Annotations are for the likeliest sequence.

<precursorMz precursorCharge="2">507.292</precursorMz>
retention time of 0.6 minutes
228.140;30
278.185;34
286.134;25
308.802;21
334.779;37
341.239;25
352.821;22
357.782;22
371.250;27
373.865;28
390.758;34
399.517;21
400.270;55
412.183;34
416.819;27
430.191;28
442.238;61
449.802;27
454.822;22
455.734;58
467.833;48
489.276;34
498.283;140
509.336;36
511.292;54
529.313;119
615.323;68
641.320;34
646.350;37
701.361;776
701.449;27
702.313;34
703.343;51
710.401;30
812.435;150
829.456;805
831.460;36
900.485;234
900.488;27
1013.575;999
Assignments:
400.270 y3
529.313 y4
701.361 y6
829.456 y7
900.488 y8
812.435 y7-17
442.238 y8-17^2
498.283 parent-18^2
1013.575 parent
Peptide: LAKGDEPKR (prob. 99%)
PTMs: none
Theoretical neutral mass: 1012.5665 Da
Explained intensity: 72%
Bond coverage: 5 of 8
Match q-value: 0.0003
Observed mass: 1012.569 Da

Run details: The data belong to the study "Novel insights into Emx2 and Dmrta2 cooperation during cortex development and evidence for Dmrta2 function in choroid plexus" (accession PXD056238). Sample source (organism): Mus musculus. The proteins had been digested by trypsin. Run on timsTOF Pro.